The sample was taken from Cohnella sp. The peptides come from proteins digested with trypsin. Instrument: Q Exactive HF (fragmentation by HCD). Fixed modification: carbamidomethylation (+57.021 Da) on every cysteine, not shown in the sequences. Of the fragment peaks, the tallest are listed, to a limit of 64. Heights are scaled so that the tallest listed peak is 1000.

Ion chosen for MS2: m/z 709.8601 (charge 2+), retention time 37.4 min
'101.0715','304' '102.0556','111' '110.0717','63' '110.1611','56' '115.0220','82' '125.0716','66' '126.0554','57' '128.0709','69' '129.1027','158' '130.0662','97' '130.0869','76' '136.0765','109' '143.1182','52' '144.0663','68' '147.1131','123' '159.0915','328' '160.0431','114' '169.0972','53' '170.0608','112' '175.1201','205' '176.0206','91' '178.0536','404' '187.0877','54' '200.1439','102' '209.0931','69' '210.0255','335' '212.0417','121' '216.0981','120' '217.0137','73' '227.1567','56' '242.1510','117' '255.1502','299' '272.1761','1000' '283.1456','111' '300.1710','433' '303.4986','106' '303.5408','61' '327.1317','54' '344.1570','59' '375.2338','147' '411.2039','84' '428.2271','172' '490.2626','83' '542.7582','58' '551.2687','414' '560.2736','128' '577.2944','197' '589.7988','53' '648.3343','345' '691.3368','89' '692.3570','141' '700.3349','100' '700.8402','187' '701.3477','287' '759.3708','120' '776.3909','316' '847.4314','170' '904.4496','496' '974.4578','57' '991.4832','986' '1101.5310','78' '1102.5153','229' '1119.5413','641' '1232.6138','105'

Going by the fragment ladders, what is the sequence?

A neutral mass of 1417.706 Da follows from the precursor at m/z 709.8601 with charge 2+.

Here is the y series, read from the C-terminus and starting from water plus a proton (19.018):
y1 175.1201: +156.1023 = R
y3 375.2338: +200.1137 = possibly L/I + S, or T + V
y4 490.2626: +115.0288 = D
y5 577.2944: +87.0318 = S
y6 648.3343: +71.0399 = A
y7 776.3909: +128.0566 = Q
y8 847.4314: +71.0405 = A
y9 904.4496: +57.0182 = G
y10 991.4832: +87.0336 = S
y11 1119.5413: +128.0581 = Q
y12 1232.6138: +113.0725 = L/I
From the end of the y ladder to the whole peptide (MH+): 186.10 = W

b ions: N-terminus first, starting mass one proton (1.007):
b2 300.1710: +299.1637 = possibly L/I + W
b3 428.2271: +128.0561 = Q

Putting the steps together: WLQSGAQASD{200.1137}R. This is not a full sequence. L = Leu or Ile.

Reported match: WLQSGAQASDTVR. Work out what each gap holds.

200.1137 Da is TV, whose residues add up to 200.116.
Its calculated mass is 1417.695 Da, and the precursor gives 1417.706.

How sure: near certain, 99%
Matched peaks:
175.1201  y1+
375.2338  y3+
490.2626  y4+
577.2944  y5+
648.3343  y6+
776.3909  y7+
847.4314  y8+
904.4496  y9+
991.4832  y10+
1119.5413  y11+
560.2736  y11++
1232.6138  y12+
300.1710  b2+
428.2271  b3+
759.3708  y7-NH3+
974.4578  y10-NH3+
1101.5310  y11-H2O+
1102.5153  y11-NH3+
551.2687  y11-H2O++
411.2039  b3-NH3+
272.1761  a2+
701.3477  precursor-NH3++
216.0981  internal-QS
242.1510  internal-LQ
344.1570  internal-QSGA
101.0715  immonium Q
159.0915  immonium W